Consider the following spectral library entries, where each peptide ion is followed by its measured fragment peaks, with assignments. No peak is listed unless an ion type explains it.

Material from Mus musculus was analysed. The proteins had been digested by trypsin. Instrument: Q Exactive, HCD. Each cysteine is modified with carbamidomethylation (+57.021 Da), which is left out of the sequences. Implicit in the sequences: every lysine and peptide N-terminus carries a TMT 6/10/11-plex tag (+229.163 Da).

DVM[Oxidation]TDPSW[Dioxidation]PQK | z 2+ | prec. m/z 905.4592
m/z 230.171, intensità 91 <whole tag>
m/z 317.202, intensità 8 <a1>
m/z 345.197, intensità 89 <b1>
m/z 376.276, intensità 49 <y1>
m/z 416.271, intensità 53 <a2>
m/z 444.267, intensità 43 <b2>
m/z 487.307, intensità 4 <y2-NH3>
m/z 504.334, intensità 3 <y2>
m/z 527.303, intensità 18 <b3-CH4SO>
m/z 601.388, intensità 64 <y3>
m/z 743.378, intensità 100 <b5-CH4SO>
m/z 802.431, intensità 24 <y4-NH3>
m/z 807.376, intensità 10 <b5>
m/z 819.457, intensità 9 <y4>
m/z 873.459, intensità 27 <p-CH4SO²⁺>
m/z 873.962, intensità 34 <p-CH4SO²⁺ iso1>
m/z 1003.542, intensità 65 <y6>
m/z 1118.565, intensità 4 <y7>
m/z 1302.649, intensità 3 <y9-CH4SO>
ID confidence: 90%